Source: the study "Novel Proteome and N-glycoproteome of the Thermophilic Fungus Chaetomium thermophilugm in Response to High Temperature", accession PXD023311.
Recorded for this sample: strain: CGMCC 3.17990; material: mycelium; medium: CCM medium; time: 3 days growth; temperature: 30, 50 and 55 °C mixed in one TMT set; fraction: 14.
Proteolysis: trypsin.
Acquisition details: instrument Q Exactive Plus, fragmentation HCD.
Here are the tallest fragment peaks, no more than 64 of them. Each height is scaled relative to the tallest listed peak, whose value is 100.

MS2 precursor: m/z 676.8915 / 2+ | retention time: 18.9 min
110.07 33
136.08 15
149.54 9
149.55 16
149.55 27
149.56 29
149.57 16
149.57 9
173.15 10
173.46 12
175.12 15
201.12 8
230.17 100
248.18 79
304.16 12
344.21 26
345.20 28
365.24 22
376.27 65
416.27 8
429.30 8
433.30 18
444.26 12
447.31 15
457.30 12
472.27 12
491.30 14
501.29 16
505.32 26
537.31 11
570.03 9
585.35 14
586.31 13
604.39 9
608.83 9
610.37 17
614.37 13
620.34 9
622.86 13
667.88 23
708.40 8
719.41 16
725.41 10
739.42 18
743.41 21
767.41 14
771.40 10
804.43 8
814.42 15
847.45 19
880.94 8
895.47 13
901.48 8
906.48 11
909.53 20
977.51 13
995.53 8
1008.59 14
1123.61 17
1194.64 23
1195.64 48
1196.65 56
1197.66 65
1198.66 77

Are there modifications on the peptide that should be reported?
Yes. What should be reported: a TMT 6/10/11-plex tag on the N-terminus and a TMT 6/10/11-plex tag on K8.

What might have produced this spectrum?
1. [+229.1629]-DVGIEYAK[+229.1629] (99%)

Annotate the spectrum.
immonium Y 136.08
tag ion 230.17
b1 345.20
y1 376.27
a2 416.27
y2-H2O 429.30
b2 444.26
y2 447.31
b3 501.29
y3 610.37
b4 614.37
b5-H2O 725.41
y4 739.42
b5 743.41
b6 906.48
y6 909.53
b7 977.51
y7 1008.59